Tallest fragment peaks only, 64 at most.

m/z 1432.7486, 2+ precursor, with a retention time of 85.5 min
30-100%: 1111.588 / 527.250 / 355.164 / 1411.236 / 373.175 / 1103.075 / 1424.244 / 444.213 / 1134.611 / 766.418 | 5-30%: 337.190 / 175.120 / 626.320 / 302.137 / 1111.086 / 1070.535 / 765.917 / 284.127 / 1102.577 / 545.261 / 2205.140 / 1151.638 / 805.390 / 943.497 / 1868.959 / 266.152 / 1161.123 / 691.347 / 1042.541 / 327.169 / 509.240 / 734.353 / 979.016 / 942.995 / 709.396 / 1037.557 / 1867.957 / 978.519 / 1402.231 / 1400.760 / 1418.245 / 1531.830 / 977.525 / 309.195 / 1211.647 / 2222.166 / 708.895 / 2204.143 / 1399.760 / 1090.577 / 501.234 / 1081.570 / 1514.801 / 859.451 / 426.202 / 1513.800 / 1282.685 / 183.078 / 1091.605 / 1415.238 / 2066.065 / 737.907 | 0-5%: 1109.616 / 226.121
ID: [Acetyl]-SATAATVPPAAPAGEGGPPAPPPNLTSNRR (90%)
Modifications: acetylation on the N-terminus; Monoisotopic mass: 2863.4577 Da; Bonds covered: 10 of 29; Source protein: Vesicle-associated membrane protein 2 (Vamp2, P63044); Taxon: Mus musculus; Residues whose order the peaks leave open: S1-T3, P8-A10, P12-E15, G16-A20, P21-R29
Peak identities:
  175.120 y1
  183.078 b2-H2O
  226.121 internal PAG
  266.152 internal PPA
  284.127 b3-H2O
  302.137 b3
  337.190 internal PPAA
  355.164 b4-H2O
  373.175 b4
  426.202 b5-H2O
  444.213 b5
  527.250 b6-H2O
  545.261 b6
  626.320 b7-H2O
  765.917 y15^2
  766.418 y15^2 M+1
  942.995 y19^2
  943.497 y19^2 M+1
  978.519 y20^2
  979.016 y20^2 M+1
  1037.557 y9-NH3
  1102.577 y23-NH3^2
  1103.075 y23-NH3^2 M+1
  1111.086 y23^2
  1134.611 y10-NH3
  1151.638 y10
  1399.760 y13-NH3
  1400.760 y13-NH3 M+1
  1424.244 p-NH3^2
  1513.800 y15-NH3
  1514.801 y15-NH3 M+1
  1867.957 y19-NH3
  1868.959 y19-NH3 M+1
  2204.143 y23-NH3

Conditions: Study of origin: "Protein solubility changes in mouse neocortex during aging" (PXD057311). Taxonomy: Mus musculus. Sample details: run type: fraction series; material: neocortex; fraction: basic pH fraction 30. Digestion of the proteins employed trypsin. For these measurements the instrument was Orbitrap Exploris 480 and fragmentation was done by HCD.